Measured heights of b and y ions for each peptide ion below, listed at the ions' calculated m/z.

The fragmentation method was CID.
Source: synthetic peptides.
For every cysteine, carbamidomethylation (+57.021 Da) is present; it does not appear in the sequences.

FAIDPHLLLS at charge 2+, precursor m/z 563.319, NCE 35
219.134   390 y_2+
332.218   90 y_3+
397.713   10 b_7++
445.302   40 y_4+
447.224   290 b_4+
454.255   610 b_8++
489.785   20 y_9++
510.797   460 b_9++
582.361   40 y_5+
679.414   510 y_6+
681.336   30 b_6+
794.441   420 y_7+
907.525   1000 y_8+
978.562   40 y_9+
1020.588   100 b_9+

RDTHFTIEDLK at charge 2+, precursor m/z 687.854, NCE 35
260.197   290 y_2+
272.135   60 b_2+
329.159   20 b_5++
373.183   40 b_3+
375.224   70 y_3+
379.683   60 b_6++
436.225   40 b_7++
500.746   100 b_8++
504.266   100 y_4+
510.242   90 b_4+
552.290   10 y_9++
558.259   740 b_9++
609.804   20 y_10++
614.801   170 b_10++
617.350   90 y_5+
657.310   220 b_5+
718.398   90 y_6+
758.358   70 b_6+
865.467   70 y_7+
871.442   150 b_7+
1000.485   210 b_8+
1002.525   30 y_8+
1103.573   80 y_9+
1115.512   1000 b_9+
1218.600   20 y_10+
1228.596   190 b_10+

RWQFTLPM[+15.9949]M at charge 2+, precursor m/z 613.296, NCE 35
297.094   30 y_2+
343.188   20 b_2+
394.146   940 y_3+
465.253   20 b_7++
471.246   60 b_3+
507.231   130 y_4+
538.771   150 b_8++
719.362   120 b_5+
755.347   50 y_6+
832.446   1000 b_6+
929.499   20 b_7+
1076.535   30 b_8+

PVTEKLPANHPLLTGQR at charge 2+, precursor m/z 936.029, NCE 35
298.176   10 b_3+
360.199   20 y_3+
427.219   60 b_4+
461.247   30 y_4+
555.314   110 b_5+
574.331   30 y_5+
602.333   30 y_11++
668.398   260 b_6+
722.923   30 y_13++
784.468   210 y_7+
787.444   20 y_14++
836.488   20 b_8+
837.968   110 y_15++
921.526   80 y_8+
950.531   20 b_9+
1035.569   40 y_9+
1087.589   100 b_10+
1106.607   30 y_10+
1203.659   1000 y_11+
1297.726   20 b_12+
1316.743   170 y_12+
1410.810   20 b_13+
1444.838   20 y_13+
1511.858   10 b_14+

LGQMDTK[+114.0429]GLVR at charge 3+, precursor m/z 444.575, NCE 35
171.113   130 b_2+
175.119   210 y_1+
194.139   10 y_3++
222.650   10 y_4++
274.187   250 y_2+
299.171   200 b_3+
343.719   500 y_5++
387.271   190 y_3+
394.243   950 y_6++
430.212   200 b_4+
444.293   20 y_4+
451.756   190 y_7++
473.227   40 b_8++
517.277   550 y_8++
529.769   40 b_9++
545.239   320 b_5+
579.303   30 b_10++
581.306   270 y_9++
609.817   1000 y_10++
646.286   120 b_6+
686.431   50 y_5+
787.478   20 y_6+
902.505   20 y_7+
945.446   10 b_8+

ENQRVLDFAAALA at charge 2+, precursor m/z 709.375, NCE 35
345.213   10 y_4+
528.253   30 b_4+
537.272   20 b_9++
563.319   60 y_6+
572.791   170 b_10++
608.309   1000 b_11++
627.321   20 b_5+
644.854   20 y_12++
664.852   850 b_12++
678.346   30 y_7+
740.405   40 b_6+
855.432   20 b_7+
1002.500   40 b_8+
1073.537   50 b_9+
1144.575   40 b_10+
1215.612   80 b_11+